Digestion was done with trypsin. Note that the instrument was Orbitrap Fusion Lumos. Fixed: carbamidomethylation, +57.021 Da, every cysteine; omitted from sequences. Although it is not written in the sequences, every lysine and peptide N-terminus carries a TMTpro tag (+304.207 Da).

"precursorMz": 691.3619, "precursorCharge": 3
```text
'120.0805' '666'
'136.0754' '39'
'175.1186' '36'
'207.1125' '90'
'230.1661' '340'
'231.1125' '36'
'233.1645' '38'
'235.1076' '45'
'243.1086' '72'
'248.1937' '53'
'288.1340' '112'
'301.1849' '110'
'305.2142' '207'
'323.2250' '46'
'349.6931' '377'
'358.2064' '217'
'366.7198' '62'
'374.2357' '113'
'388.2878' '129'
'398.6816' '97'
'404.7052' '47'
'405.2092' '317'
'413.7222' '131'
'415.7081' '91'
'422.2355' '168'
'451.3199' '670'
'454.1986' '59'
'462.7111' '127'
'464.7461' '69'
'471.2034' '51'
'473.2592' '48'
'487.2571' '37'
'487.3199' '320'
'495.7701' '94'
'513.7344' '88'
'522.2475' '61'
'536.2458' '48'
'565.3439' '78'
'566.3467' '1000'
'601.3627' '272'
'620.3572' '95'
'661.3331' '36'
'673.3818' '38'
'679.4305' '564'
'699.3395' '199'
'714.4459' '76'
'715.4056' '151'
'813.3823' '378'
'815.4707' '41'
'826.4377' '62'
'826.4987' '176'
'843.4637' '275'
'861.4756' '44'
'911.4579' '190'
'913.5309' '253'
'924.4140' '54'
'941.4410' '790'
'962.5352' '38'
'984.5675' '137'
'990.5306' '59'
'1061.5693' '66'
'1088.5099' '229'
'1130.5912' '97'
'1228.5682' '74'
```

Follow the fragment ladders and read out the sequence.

For the precursor at m/z 691.3619 in charge state 3+, the neutral mass is 2071.064 Da.

y series, C-terminal end first, starting from the mass of water plus a proton (19.018):
y1 451.3199: +432.3021 = K(+304.21)
y2 566.3467: +115.0268 = D
y3 679.4305: +113.0838 = L/I
y4 826.4987: +147.0682 = F
y5 913.5309: +87.0322 = S
y6 984.5675: +71.0366 = A
Last y -> MH+ (whole peptide): 1087.50 = unidentified residues

From a start of one proton (1.007), the b ions read from the N-terminal end:
b? 699.3395: +698.3322 = unidentified residues
b? 813.3823: +114.0428 = N
b? 941.4410: +128.0587 = Q
b? 1088.5099: +147.0689 = F

Result: (698.3322 Da)NQFASFLDK, incomplete where a mass is shown. L = Leu or Ile.

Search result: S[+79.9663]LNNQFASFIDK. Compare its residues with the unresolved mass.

698.3322 Da is [+304.2071]-S[+79.9663]LN, whose residues add up to 698.332.
Peptide mass: 2071.064 Da (calculated).

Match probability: 0.99
Identified fragments:
566.3467	y2
941.4410	b5
451.3199	y1
120.0805	imm(F)
679.4305	y3
813.3823	b4
487.3199	b2-H3PO4
843.4637	b5-H3PO4
601.3627	b3-H3PO4
913.5309	y5
1088.5099	b6
305.2142	whole tag
699.3395	b3
826.4987	y4
715.4056	b4-H3PO4
984.5675	y6
207.1125	SF-CO internal
1228.5682	b8-H2O
243.1086	NQ internal
1061.5693	b7-H3PO4
990.5306	b6-H3PO4
924.4140	b5-NH3
235.1076	SF internal